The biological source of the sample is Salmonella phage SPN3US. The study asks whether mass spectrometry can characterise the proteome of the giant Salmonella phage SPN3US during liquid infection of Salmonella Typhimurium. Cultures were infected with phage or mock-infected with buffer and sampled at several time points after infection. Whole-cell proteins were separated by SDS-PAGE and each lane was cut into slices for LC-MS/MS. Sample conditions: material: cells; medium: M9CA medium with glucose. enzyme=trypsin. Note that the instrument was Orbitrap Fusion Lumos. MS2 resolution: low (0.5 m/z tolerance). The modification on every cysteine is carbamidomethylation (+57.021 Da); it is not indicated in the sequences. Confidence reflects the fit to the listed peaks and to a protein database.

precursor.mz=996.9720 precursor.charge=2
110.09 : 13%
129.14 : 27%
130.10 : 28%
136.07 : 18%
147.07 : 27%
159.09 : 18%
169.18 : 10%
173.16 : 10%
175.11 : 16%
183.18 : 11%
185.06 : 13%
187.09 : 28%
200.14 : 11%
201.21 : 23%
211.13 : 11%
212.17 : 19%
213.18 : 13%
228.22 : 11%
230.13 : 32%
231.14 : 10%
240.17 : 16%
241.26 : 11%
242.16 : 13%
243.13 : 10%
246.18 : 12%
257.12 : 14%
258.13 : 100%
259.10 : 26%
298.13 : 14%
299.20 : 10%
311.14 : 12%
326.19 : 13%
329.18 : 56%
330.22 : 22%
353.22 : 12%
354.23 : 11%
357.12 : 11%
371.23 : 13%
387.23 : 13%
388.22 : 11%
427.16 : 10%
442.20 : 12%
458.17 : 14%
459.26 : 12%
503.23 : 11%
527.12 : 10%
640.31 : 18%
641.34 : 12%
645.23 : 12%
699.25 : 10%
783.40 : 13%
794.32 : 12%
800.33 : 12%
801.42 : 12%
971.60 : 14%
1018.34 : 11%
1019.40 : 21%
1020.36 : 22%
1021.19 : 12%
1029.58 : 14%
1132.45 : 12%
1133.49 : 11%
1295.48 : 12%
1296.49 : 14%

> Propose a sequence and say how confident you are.
AWAEQLYLSMCHEVQK
Confidence: confident

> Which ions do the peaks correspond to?
110.09 is imm(H), 130.10 is y1-NH3+, 136.07 is imm(Y), 147.07 is y1+, 159.09 is imm(W), 230.13 is a2+, 240.17 is b2-H2O+, 257.12 is y2-H2O+, 258.13 is b2+, 311.14 is b3-H2O+, 329.18 is b3+, 458.17 is b4+, 503.23 is y4+, 640.31 is y5+, 699.25 is b6+, 800.33 is y6+, 1018.34 is y8+